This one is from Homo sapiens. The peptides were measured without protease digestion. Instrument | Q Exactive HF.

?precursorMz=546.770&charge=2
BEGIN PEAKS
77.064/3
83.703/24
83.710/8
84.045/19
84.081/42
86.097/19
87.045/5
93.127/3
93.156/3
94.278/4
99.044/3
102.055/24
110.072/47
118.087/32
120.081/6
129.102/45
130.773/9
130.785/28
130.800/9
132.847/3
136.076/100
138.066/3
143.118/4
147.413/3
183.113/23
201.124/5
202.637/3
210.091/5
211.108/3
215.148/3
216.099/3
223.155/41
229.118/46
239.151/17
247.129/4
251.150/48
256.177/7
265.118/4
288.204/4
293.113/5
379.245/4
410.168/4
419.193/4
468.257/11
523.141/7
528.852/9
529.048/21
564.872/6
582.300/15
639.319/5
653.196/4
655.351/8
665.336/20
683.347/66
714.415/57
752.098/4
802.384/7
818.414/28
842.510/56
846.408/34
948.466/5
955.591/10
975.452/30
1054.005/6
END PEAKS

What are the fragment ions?
118.09 = y1 +V, 247.13 = y2 +E, 256.18 = b2 +VR, 468.26 = b4 +PD, 582.30 = b5 +N, 683.35 = b6 +T, 846.41 = b7 +Y, 975.45 = b8 +E, 229.12 = y2-H2O, 239.15 = b2-NH3, 665.34 = b6-H2O, 655.35 = a6, 818.41 = a7, 84.05 = imm(E-H2O), 102.06 = imm(E), 136.08 = imm(Y)

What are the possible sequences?
VRPDNTYEV
Probability: 99%

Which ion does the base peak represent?
m/z 136.076 is imm(Y): the immonium ion of tyrosine.